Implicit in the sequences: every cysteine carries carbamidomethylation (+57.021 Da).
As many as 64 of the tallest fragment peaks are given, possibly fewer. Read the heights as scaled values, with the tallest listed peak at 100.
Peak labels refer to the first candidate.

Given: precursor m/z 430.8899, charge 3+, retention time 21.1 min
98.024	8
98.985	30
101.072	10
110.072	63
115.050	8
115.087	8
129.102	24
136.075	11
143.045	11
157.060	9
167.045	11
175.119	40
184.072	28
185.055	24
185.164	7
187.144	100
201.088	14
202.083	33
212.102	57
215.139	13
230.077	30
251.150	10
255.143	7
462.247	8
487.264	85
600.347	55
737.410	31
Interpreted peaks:
- immonium H, 110.07
- y1, 175.12
- a2, 202.08
- int(PN), 212.10
- b2, 230.08
- int(LH), 251.15
- y2-NH3, 255.14
- int(PNLH), 462.25
- y5, 487.26
- y6, 600.35
- y7, 737.41
Rank 1: NDPNLHLGASPR, probable
Mods: none
Calculated mass: 1289.6476 Da
Share of listed intensity explained: 57%
Backbone bonds with an ion: 5 of 11

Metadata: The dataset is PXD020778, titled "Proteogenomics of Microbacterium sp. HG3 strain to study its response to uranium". The sample derives from Microbacterium sp. Recorded for this sample: strain: HG3. Proteins were subjected to digestion with trypsin. Analysis was carried out on Q Exactive HF.